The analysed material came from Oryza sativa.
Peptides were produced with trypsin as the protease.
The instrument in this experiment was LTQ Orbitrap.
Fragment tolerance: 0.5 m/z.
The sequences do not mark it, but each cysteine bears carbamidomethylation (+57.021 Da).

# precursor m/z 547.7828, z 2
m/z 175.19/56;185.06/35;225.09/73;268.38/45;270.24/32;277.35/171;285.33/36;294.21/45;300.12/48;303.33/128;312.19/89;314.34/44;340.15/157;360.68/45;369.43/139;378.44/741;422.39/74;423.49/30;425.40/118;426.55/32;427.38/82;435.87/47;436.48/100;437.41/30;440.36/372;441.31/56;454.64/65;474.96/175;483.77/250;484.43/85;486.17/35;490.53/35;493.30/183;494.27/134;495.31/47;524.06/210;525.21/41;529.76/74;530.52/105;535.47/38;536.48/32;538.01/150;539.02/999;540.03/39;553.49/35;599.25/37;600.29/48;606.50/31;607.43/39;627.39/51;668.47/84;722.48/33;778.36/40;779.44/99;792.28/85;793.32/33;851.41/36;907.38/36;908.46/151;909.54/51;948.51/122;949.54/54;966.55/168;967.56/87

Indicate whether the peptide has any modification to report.
Yep: cyclisation to pyroglutamate on the N-terminus.

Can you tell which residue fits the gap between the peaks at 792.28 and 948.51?
The distance between the peaks is 156.23, which fits the residue mass of arginine (R), 156.10.

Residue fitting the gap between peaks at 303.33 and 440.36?
It works out to 137.03, which fits histidine (H) (residue mass 137.06).

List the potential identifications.
  [Gln->pyro-Glu]-QLDSDIHRK, 99%

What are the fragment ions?
225.09 b2 | 277.35 y4++ | 285.33 y2-H2O | 303.33 y2 | 312.19 a3 | 340.15 b3 | 369.43 y6-H2O++ | 378.44 y6++ | 422.39 y3-H2O | 435.87 y7++ | 440.36 y3 | 441.31 y3 M+1 | 474.96 b8++ | 539.02 parent-H2O++ | 553.49 y4 | 627.39 a6 | 668.47 y5 | 792.28 b7 | 793.32 b7 M+1 | 948.51 b8 | 949.54 b8 M+1 | 966.55 y8-NH3 | 967.56 y8-NH3 M+1

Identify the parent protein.
Large ribosomal subunit protein uL18z (RPL5A, Q0JGY1), residues 189 to 197 (not unique: other genes encoding it, 3).